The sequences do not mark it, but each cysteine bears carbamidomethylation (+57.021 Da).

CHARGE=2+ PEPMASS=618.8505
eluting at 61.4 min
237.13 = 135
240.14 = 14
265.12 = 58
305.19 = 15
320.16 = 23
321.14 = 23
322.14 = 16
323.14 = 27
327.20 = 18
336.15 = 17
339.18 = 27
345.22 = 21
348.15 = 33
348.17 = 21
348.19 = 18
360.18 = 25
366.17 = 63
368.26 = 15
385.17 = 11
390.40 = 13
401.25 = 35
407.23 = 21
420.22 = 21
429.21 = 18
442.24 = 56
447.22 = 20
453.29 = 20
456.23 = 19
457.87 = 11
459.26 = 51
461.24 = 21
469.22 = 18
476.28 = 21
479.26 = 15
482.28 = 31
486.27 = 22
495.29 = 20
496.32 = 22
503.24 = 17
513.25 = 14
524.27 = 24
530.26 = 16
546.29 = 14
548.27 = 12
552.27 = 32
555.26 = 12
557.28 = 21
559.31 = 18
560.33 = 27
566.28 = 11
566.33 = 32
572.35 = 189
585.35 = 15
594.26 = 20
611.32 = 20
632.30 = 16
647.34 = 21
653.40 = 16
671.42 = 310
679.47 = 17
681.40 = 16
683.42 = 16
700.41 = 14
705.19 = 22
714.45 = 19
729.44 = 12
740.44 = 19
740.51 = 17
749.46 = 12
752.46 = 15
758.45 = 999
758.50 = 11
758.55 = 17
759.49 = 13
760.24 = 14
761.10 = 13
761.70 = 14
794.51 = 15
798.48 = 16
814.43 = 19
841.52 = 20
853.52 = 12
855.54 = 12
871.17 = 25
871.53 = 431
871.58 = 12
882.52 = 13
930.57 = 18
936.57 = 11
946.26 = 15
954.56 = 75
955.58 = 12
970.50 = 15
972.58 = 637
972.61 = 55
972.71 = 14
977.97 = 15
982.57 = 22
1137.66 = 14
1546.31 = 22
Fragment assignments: y3 at 345.22, y4 at 459.26, y5 at 572.35, y6 at 671.42, y7 at 758.45, y8 at 871.53, y9 at 972.58, b2 at 265.12, b4 at 479.26, b5 at 566.28, y4-NH3 at 442.24, y7-H2O at 740.44, y8-H2O at 853.52, y9-H2O at 954.56, y10-H2O 2+ at 559.31, b3-H2O at 348.15, b4-H2O at 461.24, b5-H2O at 548.27, b6-H2O at 647.34, a2 at 237.13
Best candidate: TYTLSVINAVR
Confidence: 99%
PTMs: none
Elemental formula: C55H93N15O17
Share of listed intensity explained: 67%
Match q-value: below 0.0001
Precursor neutral mass: 1235.686 Da

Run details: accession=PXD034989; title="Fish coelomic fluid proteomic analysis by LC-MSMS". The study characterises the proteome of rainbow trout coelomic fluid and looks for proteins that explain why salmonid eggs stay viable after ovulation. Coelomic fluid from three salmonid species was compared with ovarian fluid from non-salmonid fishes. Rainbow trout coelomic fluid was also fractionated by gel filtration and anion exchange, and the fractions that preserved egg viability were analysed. Cleavage enzyme: trypsin. Instrument: timsTOF Pro.